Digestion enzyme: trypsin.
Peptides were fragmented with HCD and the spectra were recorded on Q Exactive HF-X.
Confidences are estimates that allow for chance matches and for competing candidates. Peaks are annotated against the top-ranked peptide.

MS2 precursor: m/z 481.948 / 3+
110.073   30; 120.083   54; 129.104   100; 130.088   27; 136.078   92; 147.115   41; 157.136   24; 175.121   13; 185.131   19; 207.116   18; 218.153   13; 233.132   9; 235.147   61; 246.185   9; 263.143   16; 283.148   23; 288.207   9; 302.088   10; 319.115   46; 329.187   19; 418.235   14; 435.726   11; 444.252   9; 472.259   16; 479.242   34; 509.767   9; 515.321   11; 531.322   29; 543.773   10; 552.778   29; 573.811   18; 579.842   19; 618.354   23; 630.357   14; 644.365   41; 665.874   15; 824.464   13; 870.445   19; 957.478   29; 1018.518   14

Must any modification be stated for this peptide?
The answer is no.

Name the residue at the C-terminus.
Lysine (K).

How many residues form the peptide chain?
Residues: 13.

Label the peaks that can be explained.
* 129.104 = y1-H2O
* 147.115 = y1
* 130.088 = y1-NH3
* 157.136 = a2
* 185.131 = b2
* 329.187 = y3-H2O
* 573.811 = y10(2+)
* 665.874 = y12(2+)
* 1018.518 = y9
* 630.357 = y11(2+)
* 418.235 = y4
* 444.252 = y12(3+)
* 509.767 = y9(2+)

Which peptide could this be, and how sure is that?
LALKLDDEKAAEK
Confidence: near certain